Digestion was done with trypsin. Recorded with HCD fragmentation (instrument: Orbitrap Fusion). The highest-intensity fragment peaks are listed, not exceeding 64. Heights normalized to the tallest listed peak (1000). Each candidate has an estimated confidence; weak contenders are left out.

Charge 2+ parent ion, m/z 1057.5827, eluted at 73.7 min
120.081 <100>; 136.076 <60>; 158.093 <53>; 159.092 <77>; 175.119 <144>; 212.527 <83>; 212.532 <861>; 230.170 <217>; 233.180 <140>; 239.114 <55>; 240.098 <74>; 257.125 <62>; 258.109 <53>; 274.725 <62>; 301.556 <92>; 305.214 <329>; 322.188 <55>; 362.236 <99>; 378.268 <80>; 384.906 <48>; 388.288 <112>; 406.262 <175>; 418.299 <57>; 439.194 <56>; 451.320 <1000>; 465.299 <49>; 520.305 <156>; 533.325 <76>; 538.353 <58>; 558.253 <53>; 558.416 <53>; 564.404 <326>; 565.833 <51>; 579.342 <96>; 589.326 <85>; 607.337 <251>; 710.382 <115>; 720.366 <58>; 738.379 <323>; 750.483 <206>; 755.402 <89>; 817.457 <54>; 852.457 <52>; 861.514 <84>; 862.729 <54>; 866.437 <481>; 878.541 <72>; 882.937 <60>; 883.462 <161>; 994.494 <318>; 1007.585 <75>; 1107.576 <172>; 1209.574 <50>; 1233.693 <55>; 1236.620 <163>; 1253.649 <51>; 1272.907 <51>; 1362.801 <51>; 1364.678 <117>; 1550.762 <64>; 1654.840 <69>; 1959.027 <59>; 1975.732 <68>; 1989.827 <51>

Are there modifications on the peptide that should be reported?
Yes, it carries a TMTpro tag on the N-terminus and a TMTpro tag on K12.

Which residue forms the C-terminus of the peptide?
Lysine, symbol K.

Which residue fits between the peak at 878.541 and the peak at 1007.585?
They sit 129.044 apart, and that matches glutamate (E) (residue mass 129.043).

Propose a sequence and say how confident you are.
[TMTpro]-TNSMQQLEQWIK[TMTpro]
Confidence in the match: almost certain

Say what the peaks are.
451.32 y1; 866.44 b5; 305.21 cleaved tag; 564.40 y2; 738.38 b4; 994.49 b6; 607.34 b3; 750.48 y3; 406.26 b1; 1107.58 b7; 1236.62 b8; 520.31 b2; 1364.68 b9; 710.38 a4; 579.34 a3; 589.33 b3-H2O; 861.51 y4-NH3; 378.27 a1; 159.09 imm. W; 1007.59 y5; 240.10 int(EQ-H2O); 878.54 y4; 1550.76 b10; 257.13 int(QQ); 720.37 b4-H2O; 258.11 int(EQ)

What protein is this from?
Pleckstrin homology domain containing A5 (Plekha5, E9PTG5), residues 415 to 426 (shared; other genes: 1).

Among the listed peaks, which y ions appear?
y1, y2, y3, y4 and y5.